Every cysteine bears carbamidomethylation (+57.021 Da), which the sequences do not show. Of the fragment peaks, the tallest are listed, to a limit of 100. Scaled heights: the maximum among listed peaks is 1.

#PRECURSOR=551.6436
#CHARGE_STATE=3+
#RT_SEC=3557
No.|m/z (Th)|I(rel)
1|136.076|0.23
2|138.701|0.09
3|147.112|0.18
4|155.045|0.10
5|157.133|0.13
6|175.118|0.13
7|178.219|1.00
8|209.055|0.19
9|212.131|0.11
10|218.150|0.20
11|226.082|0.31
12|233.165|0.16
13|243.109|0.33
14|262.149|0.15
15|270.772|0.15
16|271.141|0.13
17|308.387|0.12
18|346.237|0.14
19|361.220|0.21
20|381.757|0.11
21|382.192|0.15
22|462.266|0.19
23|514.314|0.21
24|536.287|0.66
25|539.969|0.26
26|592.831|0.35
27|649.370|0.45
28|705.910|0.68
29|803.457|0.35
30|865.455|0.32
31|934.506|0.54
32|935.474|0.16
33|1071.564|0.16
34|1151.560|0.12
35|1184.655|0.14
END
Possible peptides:
1. NQLIIHMLK(gg)TEAK	0.80
2. NQLIIHMLKTEAK(gg)	0.15
Positional isomers that this scan does not fully resolve.
Protein: Palmitoyltransferase ZDHHC13 (ZDHHC13, Q8IUH4) | Species: Homo sapiens | Observed mass: 1651.909 Da
Marked peaks, taking the likeliest candidate:
147.112: y(1)
218.150: y(2)
803.457: y(6)
934.506: y(7)
1071.564: y(8)
536.287: y(8)^2+
1184.655: y(9)
592.831: y(9)^2+
649.370: y(10)^2+
705.910: y(11)^2+
243.109: b(2)
226.082: b(2)-NH3
382.192: int(IHM)

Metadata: The analysed material came from Homo sapiens. Experimental condition: strain: HEK293T; material: cells; genotype: mysterin RING finger mutant (H4014N) overexpression; extract: K-ε-GG ubiquitin remnant peptide enrichment. Proteins were digested with trypsin. Fragmentation was carried out by HCD, with Orbitrap Fusion Lumos as the instrument.